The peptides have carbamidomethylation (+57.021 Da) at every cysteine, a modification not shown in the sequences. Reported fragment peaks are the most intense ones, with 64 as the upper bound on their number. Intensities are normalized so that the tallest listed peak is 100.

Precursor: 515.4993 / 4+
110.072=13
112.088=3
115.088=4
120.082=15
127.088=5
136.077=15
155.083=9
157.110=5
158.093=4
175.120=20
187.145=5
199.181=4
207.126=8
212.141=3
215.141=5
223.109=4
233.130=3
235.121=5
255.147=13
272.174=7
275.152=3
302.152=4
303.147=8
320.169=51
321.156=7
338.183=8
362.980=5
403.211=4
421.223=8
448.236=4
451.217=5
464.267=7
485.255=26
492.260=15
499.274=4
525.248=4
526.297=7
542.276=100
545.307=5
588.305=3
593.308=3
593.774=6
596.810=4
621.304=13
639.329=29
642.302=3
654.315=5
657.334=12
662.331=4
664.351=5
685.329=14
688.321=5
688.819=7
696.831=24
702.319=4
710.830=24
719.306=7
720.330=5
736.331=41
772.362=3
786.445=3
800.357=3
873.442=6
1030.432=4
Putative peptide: RYTAEDMYRPHPGFYR (99%)
Mods: none
Explained intensity: 67%
Source protein: Voltage-dependent calcium channel gamma-5 subunit (CACNG5, Q9UF02)
Residues: 203-218
Order not shown by the fragments: R1-T3
Identified fragments: 175.12 = y1, 338.18 = y2, 485.26 = y3, 542.28 = y4, 639.33 = y5, 873.44 = y7, 596.81 = y9(2+), 662.33 = y10(2+), 421.22 = b3, 492.26 = b4, 621.30 = b5, 736.33 = b6, 1030.43 = b8, 593.77 = b9(2+), 642.30 = b10(2+), 710.83 = b11(2+), 157.11 = y1-H2O, 158.09 = y1-NH3, 321.16 = y2-NH3, 525.25 = y4-NH3, 303.15 = b2-NH3, 403.21 = b3-H2O, 302.15 = b5-H2O(2+), 719.31 = b6-NH3, 702.32 = b11-NH3(2+), 464.27 = a4, 593.31 = a5, 127.09 = internal PG-CO, 155.08 = internal PG, 207.13 = internal PH-CO, 235.12 = internal PH, 451.22 = internal MYR, 110.07 = immonium H, 112.09 = immonium R-NH3, 120.08 = immonium F, 136.08 = immonium Y

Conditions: Source organism: Homo sapiens. The proteins were cleaved with trypsin. Precursors were fragmented using HCD.